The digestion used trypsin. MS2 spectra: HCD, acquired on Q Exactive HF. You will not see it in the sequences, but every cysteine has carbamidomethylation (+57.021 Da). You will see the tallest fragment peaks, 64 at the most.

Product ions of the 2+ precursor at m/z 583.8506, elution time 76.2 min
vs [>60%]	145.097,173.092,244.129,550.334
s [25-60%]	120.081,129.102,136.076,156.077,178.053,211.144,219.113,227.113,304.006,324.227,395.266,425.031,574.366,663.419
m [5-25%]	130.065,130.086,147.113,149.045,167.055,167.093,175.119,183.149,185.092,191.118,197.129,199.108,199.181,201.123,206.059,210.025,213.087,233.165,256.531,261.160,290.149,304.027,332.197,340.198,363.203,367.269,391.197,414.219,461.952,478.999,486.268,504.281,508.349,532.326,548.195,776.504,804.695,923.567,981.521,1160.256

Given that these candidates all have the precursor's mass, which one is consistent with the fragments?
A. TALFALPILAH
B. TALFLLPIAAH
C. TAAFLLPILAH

Option C, TAAFLLPILAH.

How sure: confident
Ions assigned: 156.08 = y1 | 227.11 = y2 | 340.20 = y3 | 550.33 = y5 | 663.42 = y6 | 776.50 = y7 | 923.57 = y8 | 173.09 = b2 | 244.13 = b3 | 391.20 = b4 | 504.28 = b5 | 486.27 = b5-H2O | 145.10 = a2 | 363.20 = a4 | 183.15 = internal LP-CO | 191.12 = internal AF-CO | 211.14 = internal LP | 219.11 = internal AF | 233.17 = internal FL-CO | 261.16 = internal FL | 290.15 = internal AAF | 324.23 = internal LLP | 332.20 = internal AFL | 395.27 = internal PILA | 120.08 = imm F